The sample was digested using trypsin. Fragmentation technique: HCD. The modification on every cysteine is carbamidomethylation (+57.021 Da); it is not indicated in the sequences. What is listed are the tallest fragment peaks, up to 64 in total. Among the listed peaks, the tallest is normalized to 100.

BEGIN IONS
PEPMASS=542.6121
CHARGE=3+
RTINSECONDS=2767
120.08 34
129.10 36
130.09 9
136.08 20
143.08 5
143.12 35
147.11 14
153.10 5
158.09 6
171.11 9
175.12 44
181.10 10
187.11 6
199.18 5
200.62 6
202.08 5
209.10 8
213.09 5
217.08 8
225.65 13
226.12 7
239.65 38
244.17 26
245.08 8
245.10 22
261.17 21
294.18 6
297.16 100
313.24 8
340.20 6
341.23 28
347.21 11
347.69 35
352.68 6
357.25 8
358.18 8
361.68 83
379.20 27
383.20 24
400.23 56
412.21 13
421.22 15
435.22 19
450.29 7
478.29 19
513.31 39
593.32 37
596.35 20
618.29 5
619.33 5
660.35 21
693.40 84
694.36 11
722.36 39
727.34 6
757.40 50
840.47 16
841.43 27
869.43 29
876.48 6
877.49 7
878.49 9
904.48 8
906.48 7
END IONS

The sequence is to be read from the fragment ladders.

The precursor, m/z 542.6121 with charge state 3+, has neutral mass 1624.814 Da.

With water plus a proton (19.018) as the starting point, the y ladder from the C-terminus reads:
y1 175.12: +156.10 = R
y3 400.23: +225.11 = a gap that may be P + Q (this step gives no order)
y4 513.31: +113.08 = L/I
y5 660.35: +147.04 = M(+15.99)
y6 757.40: +97.05 = P
y7 904.48: +147.08 = F
The gap from the last y ion to the whole peptide (MH+) is 721.34, which corresponds to a gap that this step does not resolve

The b-ion series, read from the N-terminus, with a start of 1.007 (one proton):
b ion 341.23: +340.22 = a gap that this step does not resolve
b ion 478.29: +137.06 = H
b ion 593.32: +115.03 = D
b ion 722.36: +129.04 = E
b ion 869.43: +147.07 = F

So far the sequence reads <gap 340.22>HDEFPM(ox)L<gap 225.11>R, with masses in place of the unread parts. Leu and Ile weigh the same, so both are written L.

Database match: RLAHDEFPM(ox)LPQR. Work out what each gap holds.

340.22: RLA, 340.222 by calculation
225.11: PQ, 225.111 by calculation
Peptide mass: 1624.814 Da (calculated).

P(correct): 99%
Fragment annotation: 175.12 (y1+ +R); 400.23 (y3+ +PQ); 200.62 (y3++); 513.31 (y4+ +L); 660.35 (y5+ +M(ox)); 757.40 (y6+ +P); 379.20 (y6++); 904.48 (y7+ +F); 341.23 (b3+ +RLA); 478.29 (b4+ +H); 239.65 (b4++); 593.32 (b5+ +D); 297.16 (b5++); 722.36 (b6+ +E); 361.68 (b6++); 869.43 (b7+ +F); 435.22 (b7++); 158.09 (y1-NH3+); 383.20 (y3-NH3+); 596.35 (y5-CH4SO+); 693.40 (y6-CH4SO+); 347.21 (y6-CH4SO++); 840.47 (y7-CH4SO+); 352.68 (b6-H2O++); 313.24 (a3+); 450.29 (a4+); 694.36 (a6+); 841.43 (a7+); 209.10 (internal AH); 217.08 (internal DE-CO); 226.12 (internal PQ); 245.08 (internal DE); 245.10 (internal PM(ox)); 358.18 (internal PM(ox)L); 120.08 (imm(F))